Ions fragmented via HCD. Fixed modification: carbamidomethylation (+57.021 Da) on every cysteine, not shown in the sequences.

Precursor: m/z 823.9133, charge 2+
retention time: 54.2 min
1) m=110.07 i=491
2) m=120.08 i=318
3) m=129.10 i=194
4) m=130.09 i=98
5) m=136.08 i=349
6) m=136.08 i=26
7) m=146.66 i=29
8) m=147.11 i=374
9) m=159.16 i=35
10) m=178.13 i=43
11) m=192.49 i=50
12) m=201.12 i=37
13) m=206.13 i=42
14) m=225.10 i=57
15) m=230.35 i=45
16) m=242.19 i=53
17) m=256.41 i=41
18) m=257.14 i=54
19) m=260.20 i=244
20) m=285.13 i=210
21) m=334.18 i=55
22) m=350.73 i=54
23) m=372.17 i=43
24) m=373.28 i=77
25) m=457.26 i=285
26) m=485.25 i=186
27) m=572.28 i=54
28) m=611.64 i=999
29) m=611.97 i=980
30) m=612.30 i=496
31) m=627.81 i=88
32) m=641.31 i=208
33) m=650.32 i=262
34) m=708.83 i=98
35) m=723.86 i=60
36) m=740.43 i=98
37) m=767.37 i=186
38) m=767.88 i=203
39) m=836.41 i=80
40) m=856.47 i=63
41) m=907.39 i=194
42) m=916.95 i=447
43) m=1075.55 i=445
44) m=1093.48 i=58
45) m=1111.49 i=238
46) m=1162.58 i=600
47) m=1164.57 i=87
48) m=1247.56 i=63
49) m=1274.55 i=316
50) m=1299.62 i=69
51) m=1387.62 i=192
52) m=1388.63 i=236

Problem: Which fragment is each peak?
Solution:
* 110.07 = immonium H
* 120.08 = immonium F
* 129.10 = y1-H2O
* 130.09 = y1-NH3
* 136.08 = immonium Y
* 147.11 = y1
* 201.12 = b2
* 225.10 = int(HS)
* 242.19 = y2-H2O
* 257.14 = int(FH-CO)
* 260.20 = y2
* 285.13 = int(FH)
* 334.18 = int(GYL)
* 372.17 = int(SFH)
* 373.28 = y3
* 457.26 = a4
* 485.25 = b4
* 572.28 = b5
* 641.31 = y11-H2O²⁺
* 650.32 = y11²⁺
* 723.86 = y12²⁺
* 740.43 = y6
* 767.37 = y13²⁺
* 767.88 = y13²⁺ 13C
* 907.39 = b8
* 1075.55 = y9
* 1093.48 = b10-H2O
* 1111.49 = b10
* 1162.58 = y10
* 1274.55 = b11
* 1299.62 = y11
* 1387.62 = b12
* 1388.63 = b12 13C

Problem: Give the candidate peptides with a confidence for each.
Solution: LSFHSGYDFGYLIK
ID confidence: secure, 99%

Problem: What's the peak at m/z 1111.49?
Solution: Peak at m/z 1111.49, assigned b10: the first 10 residues (LSFHSGYDFG), charge 1+.